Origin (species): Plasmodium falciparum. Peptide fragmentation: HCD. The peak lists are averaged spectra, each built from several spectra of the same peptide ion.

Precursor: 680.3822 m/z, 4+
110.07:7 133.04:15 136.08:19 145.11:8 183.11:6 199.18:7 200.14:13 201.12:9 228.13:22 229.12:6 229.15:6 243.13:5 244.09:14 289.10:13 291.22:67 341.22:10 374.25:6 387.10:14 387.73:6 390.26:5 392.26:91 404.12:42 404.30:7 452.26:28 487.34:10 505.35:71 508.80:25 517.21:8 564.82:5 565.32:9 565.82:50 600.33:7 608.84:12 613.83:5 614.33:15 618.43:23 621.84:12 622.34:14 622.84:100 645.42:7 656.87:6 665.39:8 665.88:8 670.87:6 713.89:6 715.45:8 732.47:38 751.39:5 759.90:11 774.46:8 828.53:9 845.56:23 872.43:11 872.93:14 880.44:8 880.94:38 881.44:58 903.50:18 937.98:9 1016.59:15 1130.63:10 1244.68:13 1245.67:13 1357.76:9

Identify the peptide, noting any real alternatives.
(itraq4)-K(itraq4)VEEELNNIC(cam)QDILNLLTK(itraq4)
Est. probability: 0.99
Also possible: none

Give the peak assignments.
291.22 is y1; 392.26 is y2; 505.35 is y3; 618.43 is y4; 732.47 is y5; 845.56 is y6; 645.42 is b3; 774.46 is b4; 387.73 is b4^2; 903.50 is b5; 452.26 is b5^2; 1016.59 is b6; 508.80 is b6^2; 1130.63 is b7; 565.82 is b7^2; 1244.68 is b8; 622.84 is b8^2; 1357.76 is b9; 880.94 is b12^2; 374.25 is y2-H2O; 487.34 is y3-H2O; 715.45 is y5-NH3; 828.53 is y6-NH3; 613.83 is b8-H2O^2; 614.33 is b8-NH3^2; 670.87 is b9-NH3^2; 872.43 is b12-NH3^2; 200.14 is internal LN-CO; 201.12 is internal VE-CO; 228.13 is internal LN; 229.12 is internal VE; 243.13 is internal EL; 244.09 is internal QD; 289.10 is internal C(cam)Q; 341.22 is internal ILN; 404.12 is internal C(cam)QD; 517.21 is internal IC(cam)QD; 133.04 is C(cam) immonium; 145.11 is whole tag; 872.93 is b12-NH3^2 isotope; 881.44 is b12^2 isotope; 1245.67 is b8 isotope